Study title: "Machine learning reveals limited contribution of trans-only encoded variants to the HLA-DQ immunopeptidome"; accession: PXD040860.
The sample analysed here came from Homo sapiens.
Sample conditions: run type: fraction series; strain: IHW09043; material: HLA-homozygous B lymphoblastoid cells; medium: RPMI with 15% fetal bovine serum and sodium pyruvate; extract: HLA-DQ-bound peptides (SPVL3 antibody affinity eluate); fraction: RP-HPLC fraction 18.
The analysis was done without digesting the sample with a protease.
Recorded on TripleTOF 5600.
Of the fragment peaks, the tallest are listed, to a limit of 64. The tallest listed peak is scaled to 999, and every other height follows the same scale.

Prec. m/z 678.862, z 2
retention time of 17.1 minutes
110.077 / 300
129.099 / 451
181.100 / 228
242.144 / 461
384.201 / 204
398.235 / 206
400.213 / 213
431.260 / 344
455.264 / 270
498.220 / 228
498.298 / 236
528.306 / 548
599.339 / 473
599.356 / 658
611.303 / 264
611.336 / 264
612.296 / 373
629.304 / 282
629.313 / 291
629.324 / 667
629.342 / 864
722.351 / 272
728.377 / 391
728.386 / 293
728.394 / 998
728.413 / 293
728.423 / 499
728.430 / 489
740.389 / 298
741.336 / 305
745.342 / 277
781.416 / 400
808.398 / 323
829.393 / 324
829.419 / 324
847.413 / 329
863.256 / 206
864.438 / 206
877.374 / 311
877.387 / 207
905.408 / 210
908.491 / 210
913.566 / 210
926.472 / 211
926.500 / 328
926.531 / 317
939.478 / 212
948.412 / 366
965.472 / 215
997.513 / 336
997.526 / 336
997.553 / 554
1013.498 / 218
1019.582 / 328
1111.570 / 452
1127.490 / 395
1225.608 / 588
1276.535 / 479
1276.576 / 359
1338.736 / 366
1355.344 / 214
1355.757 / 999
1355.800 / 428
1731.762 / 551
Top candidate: SKGLAAAEPTANGGL
Conf.: 0.99
Calculated mass: 1355.7045 Da | Bonds covered: 7 of 14 | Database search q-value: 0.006 | Protein match: Neutral amino acid transporter B(0) (SLC1A5, Q15758) | Precursor neutral mass: 1355.709 Da
Fragment matches: 629.324: y7, 829.393: y9, 528.306: b6, 599.356: b7, 728.394: b8, 926.500: b10, 997.526: b11, 1111.570: b12, 1225.608: b14, 611.303: y7-H2O, 612.296: y7-NH3, 741.336: y8-NH3, 908.491: b10-H2O